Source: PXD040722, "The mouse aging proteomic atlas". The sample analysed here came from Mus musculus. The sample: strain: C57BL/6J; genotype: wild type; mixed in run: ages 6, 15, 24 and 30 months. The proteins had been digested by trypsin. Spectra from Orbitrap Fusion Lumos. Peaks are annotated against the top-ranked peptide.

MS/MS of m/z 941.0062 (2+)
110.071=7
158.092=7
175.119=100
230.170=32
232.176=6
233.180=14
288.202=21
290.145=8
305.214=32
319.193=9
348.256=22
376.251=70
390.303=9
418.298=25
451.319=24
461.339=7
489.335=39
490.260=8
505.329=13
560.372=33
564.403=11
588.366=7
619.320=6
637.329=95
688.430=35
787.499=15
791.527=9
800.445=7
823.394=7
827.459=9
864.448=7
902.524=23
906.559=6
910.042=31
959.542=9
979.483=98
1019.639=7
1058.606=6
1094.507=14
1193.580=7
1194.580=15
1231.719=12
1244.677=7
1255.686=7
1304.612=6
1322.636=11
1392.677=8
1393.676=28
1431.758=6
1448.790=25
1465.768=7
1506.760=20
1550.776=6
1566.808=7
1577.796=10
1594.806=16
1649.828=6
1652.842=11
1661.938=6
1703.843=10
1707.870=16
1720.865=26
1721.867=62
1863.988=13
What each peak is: 175.119 [y1 +R], 290.145 [y2 +D], 490.260 [y4 +TV], 637.329 [y5 +F], 823.394 [y7 +AD], 979.483 [y9 +GV], 1094.507 [y10 +D], 1193.580 [y11 +V], 1392.677 [y13 +AQ], 376.251 [b1 +[TMTpro]-A], 489.335 [b2 +L], 560.372 [b3 +A], 688.430 [b4 +Q], 787.499 [b5 +V], 902.524 [b6 +D], 959.542 [b7 +G], 1058.606 [b8 +V], 1244.677 [b10 +AD], 158.092 [y1-NH3], 619.320 [y5-H2O], 1304.612 [y12-NH3], 348.256 [a1], 461.339 [a2], 305.214 [cleaved tag]
Leading candidate: [TMTpro]-ALAQVDGVADFTVDR
ID confidence: confident
PTMs: a TMTpro tag on the N-terminus
Chemical formula: C76[13C]7H134N20[15N]2O27
Calculated monoisotopic mass: 1879.9964 Da
Explained intensity: 53%
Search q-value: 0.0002
Protein: Oxygen-dependent coproporphyrinogen-III oxidase, mitochondrial (Cpox, P36552)
Taxon: Mus musculus
Observed mass: 1879.998 Da